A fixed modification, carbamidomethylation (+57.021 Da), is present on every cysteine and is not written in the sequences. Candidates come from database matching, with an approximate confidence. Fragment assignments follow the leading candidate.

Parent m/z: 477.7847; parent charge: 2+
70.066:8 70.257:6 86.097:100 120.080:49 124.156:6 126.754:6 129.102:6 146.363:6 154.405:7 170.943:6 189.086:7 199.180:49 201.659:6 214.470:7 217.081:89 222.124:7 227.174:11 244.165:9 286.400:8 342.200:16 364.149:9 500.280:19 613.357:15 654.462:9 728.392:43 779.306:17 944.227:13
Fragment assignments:
- 500.280: y4
- 613.357: y5
- 728.392: y6
- 227.174: b2
- 342.200: b3
- 199.180: a2
- 70.066: P immonium
- 86.097: L/I immonium
Sequences that fit:
1. LLDLPLDR, probability 0.90
Intensity explained: 49%

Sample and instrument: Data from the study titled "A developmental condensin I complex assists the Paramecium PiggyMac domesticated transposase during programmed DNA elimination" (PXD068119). The sample comes from Paramecium tetraurelia. Peptides were produced with trypsin as the protease. Instrument for these spectra: timsTOF Pro 2.